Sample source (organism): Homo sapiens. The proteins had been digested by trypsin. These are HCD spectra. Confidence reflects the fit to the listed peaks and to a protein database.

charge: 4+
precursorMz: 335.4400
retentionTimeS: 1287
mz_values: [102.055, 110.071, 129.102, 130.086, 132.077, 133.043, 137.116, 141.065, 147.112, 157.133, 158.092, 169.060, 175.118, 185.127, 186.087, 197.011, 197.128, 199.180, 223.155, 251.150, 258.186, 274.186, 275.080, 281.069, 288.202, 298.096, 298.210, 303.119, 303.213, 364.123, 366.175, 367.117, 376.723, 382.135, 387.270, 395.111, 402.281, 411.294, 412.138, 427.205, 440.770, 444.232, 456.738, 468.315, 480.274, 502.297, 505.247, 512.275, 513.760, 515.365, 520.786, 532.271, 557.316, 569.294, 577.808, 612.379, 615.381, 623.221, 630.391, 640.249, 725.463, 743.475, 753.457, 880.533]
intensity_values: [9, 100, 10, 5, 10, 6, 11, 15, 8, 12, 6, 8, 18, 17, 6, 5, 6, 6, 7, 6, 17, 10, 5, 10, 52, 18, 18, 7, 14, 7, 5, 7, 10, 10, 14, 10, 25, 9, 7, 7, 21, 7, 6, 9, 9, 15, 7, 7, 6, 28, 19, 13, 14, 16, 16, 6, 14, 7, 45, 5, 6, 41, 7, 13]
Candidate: LANC(cam)HLDLVRK - strong
Mods: carbamidomethylation on C4
Precursor error: +5.3 ppm
Intensity explained: 57%
Protein: F-BAR domain only protein 2 (FCHO2, Q0JRZ9)
Location: 83-93
Protein's organism: Homo sapiens
Residues whose order the peaks leave open: L1-A2
Fragment annotation:
110.071	imm. H
129.102	y1-H2O
130.086	y1-NH3
133.043	imm. C(cam)
147.112	y1
157.133	a2
158.092	internal-AN-CO
185.127	b2
186.087	internal-AN
223.155	internal-HL-CO
251.150	internal-HL
258.186	y4++
275.080	internal-NC(cam)
298.096	internal-C(cam)H
303.213	y2
366.175	internal-HLD
402.281	y3
412.138	internal-NC(cam)H
440.770	y7++
512.275	y8-NH3++
515.365	y4
520.786	y8++
569.294	y9-NH3++
577.808	y9++
612.379	y5-H2O
630.391	y5
725.463	y6-H2O
743.475	y6
880.533	y7